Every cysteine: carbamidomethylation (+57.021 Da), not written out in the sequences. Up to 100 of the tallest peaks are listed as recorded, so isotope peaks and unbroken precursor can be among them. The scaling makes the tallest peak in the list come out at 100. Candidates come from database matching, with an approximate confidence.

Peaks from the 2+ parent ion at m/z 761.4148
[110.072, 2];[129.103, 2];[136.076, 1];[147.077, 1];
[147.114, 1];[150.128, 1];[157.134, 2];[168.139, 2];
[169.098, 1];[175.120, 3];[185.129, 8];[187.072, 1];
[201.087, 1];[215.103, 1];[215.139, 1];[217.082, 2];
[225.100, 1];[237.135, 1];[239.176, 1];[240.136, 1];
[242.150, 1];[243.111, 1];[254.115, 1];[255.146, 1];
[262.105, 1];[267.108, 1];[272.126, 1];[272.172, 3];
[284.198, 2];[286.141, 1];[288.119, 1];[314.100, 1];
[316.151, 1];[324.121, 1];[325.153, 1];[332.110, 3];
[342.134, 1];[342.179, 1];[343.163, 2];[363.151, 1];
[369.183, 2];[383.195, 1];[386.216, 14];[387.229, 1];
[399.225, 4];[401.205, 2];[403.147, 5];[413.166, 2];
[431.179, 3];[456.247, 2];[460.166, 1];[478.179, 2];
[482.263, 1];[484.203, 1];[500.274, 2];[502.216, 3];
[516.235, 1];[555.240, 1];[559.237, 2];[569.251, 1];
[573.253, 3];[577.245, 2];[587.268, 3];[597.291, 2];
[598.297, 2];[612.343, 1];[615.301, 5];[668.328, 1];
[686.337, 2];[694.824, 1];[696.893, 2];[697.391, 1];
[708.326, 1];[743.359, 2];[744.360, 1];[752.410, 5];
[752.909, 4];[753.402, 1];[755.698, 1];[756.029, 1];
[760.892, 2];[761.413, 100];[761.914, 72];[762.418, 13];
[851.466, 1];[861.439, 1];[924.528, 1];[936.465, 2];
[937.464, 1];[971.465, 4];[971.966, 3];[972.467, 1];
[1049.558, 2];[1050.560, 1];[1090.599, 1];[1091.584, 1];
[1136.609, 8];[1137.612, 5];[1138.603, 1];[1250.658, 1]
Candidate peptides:
1. EAAAIIAQRPDNPR	0.99
Modified residues: none | Formula: C64H108N22O21 | Monoisotopic mass: 1520.8059 Da | Explained intensity: 68% | Cleavages seen: 9 of 13 | Source protein: Drebrin (DBN1, Q16643) | Protein's organism: Homo sapiens | Residues the ladder does not order: I6-R9, P10-D11
Ion assignments: y1 175.120, b2 201.087, b3-H2O 254.115, y2-NH3 255.146, b3 272.126, y2 272.172, b4-H2O 325.153, b4 343.163, y3 386.216, b5 456.247, y5 598.297, y13^2 696.893, y13^2 13C 697.391, precursor-H2O^2 752.410, precursor-H2O^2 13C 752.909, precursor^2 761.413, precursor^2 13C 761.914, precursor^2 13C2 762.418, b9 924.528, y8-NH3 936.465, y8-NH3 13C 937.464, y9-NH3 1049.558, y9-NH3 13C 1050.560, b11 1136.609, b11 13C 1137.612, b12 1250.658

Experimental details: Species: Homo sapiens. Sample conditions: strain: SK-MEL-103; material: cells; treatment: bait: FLAG-S-NRAS Q61R; extract: tandem affinity purification (anti-FLAG then S-protein). Proteins were proteolysed with trypsin. MS/MS on Q Exactive, fragmentation by HCD.